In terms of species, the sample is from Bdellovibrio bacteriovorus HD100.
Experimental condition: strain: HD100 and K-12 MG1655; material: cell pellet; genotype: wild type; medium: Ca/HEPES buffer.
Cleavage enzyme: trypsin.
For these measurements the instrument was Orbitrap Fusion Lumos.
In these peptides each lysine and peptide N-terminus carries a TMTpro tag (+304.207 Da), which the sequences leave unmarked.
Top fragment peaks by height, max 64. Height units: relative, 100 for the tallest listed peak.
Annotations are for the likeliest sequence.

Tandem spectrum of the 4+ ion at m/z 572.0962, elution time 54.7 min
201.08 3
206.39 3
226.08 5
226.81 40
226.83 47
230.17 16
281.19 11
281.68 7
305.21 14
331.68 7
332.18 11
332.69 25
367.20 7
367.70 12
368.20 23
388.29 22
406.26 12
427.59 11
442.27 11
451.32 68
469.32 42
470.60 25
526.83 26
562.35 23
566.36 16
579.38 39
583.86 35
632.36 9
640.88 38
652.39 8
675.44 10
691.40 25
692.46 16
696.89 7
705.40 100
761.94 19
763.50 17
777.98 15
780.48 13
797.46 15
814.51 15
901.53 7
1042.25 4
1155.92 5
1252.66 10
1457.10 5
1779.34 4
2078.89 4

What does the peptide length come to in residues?
It has 12 residues.

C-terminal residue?
Lysine (K)

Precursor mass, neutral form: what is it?
2284.356 Da, obtained as 4 × (m/z − 1.00728).

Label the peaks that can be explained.
mz,ion
451.32,y1 +K
579.38,y2 +Q
692.46,y3 +L
763.50,y4 +A
406.26,b1 +T
469.32,b3++ +VK
526.83,b4++ +D
583.86,b5++ +N
640.88,b6++ +N
705.40,b7++ +E
761.94,b8++ +I
797.46,b9++ +A
562.35,y2-NH3
281.68,y2-NH3++
675.44,y3-NH3
632.36,b6-NH3++
696.89,b7-NH3++
305.21,intact tag

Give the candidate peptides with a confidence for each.
TVKDNNEIALQK - very high

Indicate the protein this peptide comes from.
Outer membrane protein beta-barrel domain-containing protein (Bd1000, Q6MP64), residues 241 to 252.

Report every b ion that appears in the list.
b1, b3, b4, b5, b6, b7, b8 and b9.

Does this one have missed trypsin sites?
Number missed: 1, directly after K3.

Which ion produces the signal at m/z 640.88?
Peak m/z 640.88 -> b6++: the first 6 residues (TVKDNN), charge 2+.